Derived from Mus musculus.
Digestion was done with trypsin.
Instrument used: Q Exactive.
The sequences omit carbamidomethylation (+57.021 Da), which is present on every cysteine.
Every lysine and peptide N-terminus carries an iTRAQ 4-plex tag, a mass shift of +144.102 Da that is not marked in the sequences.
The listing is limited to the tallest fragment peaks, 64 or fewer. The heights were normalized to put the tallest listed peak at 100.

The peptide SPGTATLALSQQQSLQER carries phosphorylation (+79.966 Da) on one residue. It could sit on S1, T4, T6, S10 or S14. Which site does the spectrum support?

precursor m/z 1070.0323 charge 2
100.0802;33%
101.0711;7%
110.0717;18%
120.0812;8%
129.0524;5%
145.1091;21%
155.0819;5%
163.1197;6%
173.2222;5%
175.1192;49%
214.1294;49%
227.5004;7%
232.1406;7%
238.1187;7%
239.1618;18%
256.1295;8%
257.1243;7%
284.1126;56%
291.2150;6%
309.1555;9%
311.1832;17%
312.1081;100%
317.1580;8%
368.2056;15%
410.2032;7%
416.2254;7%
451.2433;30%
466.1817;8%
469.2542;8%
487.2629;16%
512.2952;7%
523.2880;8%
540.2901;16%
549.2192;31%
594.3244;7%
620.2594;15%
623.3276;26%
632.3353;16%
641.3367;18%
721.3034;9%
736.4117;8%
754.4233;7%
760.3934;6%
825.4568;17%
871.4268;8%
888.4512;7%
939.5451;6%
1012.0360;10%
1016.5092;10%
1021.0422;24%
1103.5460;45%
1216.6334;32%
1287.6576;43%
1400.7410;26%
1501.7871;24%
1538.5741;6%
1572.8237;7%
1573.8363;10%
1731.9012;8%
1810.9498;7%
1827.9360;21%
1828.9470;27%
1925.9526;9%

The modified site is S1, giving S(ph)PGTATLALSQQQSLQER. Take b1 at 312.1081, b3 at 466.1817 and y17 at 1827.9360: this evidence fits S1 and not T4. Modification at S1 explains b1 at 312.1081, y13 at 1501.7871 and y17 at 1827.9360; modification at T6 does not. What is seen for b1 at 312.1081, y9 at 1103.5460 and y11 at 1287.6576 fits S1 and does not fit S10.

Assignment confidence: 99%
Explained peaks: imm(Q) = 101.07, tag ion = 145.11, int PG = 155.08, y1 = 175.12, int PGT-H2O = 238.12, int PGT = 256.13, int QQ = 257.12, a1 = 284.11, b2-H3PO4 = 311.18, b1 = 312.11, b3-H3PO4 = 368.21, b3 = 466.18, b4-H3PO4 = 469.25, b5-H3PO4 = 540.29, b4-H2O = 549.22, b5-H2O = 620.26, y5 = 632.34, b6-H3PO4 = 641.34, b6-H2O = 721.30, b7-H3PO4 = 754.42, y6 = 760.39, b8-H3PO4 = 825.46, y7-NH3 = 871.43, y7 = 888.45, y8 = 1016.51, precursor-H3PO4^2 = 1021.04, y9 = 1103.55, y10 = 1216.63, y11 = 1287.66, y12 = 1400.74, y13 = 1501.79, y14 = 1572.82, y14 13C = 1573.84, y17-NH3 = 1810.95, y17 = 1827.94, y17 13C = 1828.95